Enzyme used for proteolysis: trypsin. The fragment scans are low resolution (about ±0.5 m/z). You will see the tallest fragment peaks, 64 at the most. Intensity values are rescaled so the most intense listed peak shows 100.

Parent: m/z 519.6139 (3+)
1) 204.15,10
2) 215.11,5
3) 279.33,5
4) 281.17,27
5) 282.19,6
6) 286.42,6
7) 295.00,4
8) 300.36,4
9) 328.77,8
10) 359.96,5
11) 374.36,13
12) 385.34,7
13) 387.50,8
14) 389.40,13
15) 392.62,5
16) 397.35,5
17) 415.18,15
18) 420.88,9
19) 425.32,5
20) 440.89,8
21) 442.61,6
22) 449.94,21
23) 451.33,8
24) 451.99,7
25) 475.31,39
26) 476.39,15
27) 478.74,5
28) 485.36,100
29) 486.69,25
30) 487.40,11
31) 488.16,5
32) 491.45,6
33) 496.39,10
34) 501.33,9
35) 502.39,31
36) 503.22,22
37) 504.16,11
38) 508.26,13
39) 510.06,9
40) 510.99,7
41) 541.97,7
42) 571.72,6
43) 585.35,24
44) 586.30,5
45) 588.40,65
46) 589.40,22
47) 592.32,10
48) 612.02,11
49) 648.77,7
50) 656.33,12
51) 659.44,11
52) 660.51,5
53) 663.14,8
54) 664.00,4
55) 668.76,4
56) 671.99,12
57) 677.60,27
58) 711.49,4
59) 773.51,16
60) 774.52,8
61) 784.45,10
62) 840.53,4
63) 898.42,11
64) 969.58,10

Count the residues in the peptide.
16 residues in total.

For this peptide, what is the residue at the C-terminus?
Lysine, written K.

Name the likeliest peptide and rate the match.
VDAEVAAQNAITGIGK
Estimated confidence: 0.99

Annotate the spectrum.
204.15 → y2
215.11 → b2
374.36 → y4
387.50 → y8++
415.18 → b4
440.89 → b9-H2O++
449.94 → b9++
451.33 → y9++
475.31 → y5
476.39 → y5 13C
485.36 → b10++
486.69 → y10++
541.97 → b11++
585.35 → b6
586.30 → b6 13C
588.40 → y6
589.40 → y6 13C
592.32 → b12++
612.02 → b13-H2O++
656.33 → b7
659.44 → y7
660.51 → y7 13C
671.99 → y14++
677.60 → b14++
773.51 → y8
774.52 → y8 13C
784.45 → b8
898.42 → b9
969.58 → b10

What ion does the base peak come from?
At m/z 485.36: b10++, corresponding to the first 10 residues (VDAEVAAQNA), charge 2+.

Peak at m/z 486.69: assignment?
m/z 486.69 represents y10++, namely the last 10 residues (AQNAITGIGK), charge 2+.

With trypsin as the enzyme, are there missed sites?
No.